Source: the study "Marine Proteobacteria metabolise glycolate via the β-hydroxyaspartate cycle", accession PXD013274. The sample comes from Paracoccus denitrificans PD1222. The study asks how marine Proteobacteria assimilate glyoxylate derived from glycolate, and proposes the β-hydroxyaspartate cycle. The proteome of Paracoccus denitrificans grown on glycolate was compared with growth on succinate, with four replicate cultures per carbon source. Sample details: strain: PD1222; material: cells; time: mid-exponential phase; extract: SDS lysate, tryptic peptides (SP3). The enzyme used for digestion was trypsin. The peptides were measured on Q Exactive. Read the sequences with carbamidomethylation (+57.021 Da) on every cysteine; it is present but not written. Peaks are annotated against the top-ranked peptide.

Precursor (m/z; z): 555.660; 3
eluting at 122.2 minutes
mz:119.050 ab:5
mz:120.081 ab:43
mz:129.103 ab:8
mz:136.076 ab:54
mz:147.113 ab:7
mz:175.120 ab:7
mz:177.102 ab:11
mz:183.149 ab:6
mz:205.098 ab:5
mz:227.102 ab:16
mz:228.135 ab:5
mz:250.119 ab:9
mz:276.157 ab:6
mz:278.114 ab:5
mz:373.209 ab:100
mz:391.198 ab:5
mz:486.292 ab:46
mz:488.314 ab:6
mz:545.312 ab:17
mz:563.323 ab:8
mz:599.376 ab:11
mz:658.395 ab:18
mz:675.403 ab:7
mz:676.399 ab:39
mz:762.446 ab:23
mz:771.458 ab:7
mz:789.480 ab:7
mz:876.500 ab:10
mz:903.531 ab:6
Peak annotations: 120.08: immonium F; 129.10: y1-H2O; 136.08: immonium Y; 147.11: y1; 227.10: int(PE); 228.14: int(LN); 250.12: int(NY-CO); 276.16: y2; 278.11: int(NY); 373.21: y3; 391.20: int(LNY); 486.29: y4; 545.31: b5-H2O; 563.32: b5; 599.38: y5; 658.40: b6-H2O; 676.40: b6; 762.45: y6; 789.48: b7; 876.50: y7; 903.53: b8
Plausible peptides: {"KSVFTLLNYILPEK": 0.99}
Formula: C80H129N17O21
Taxon: Paracoccus denitrificans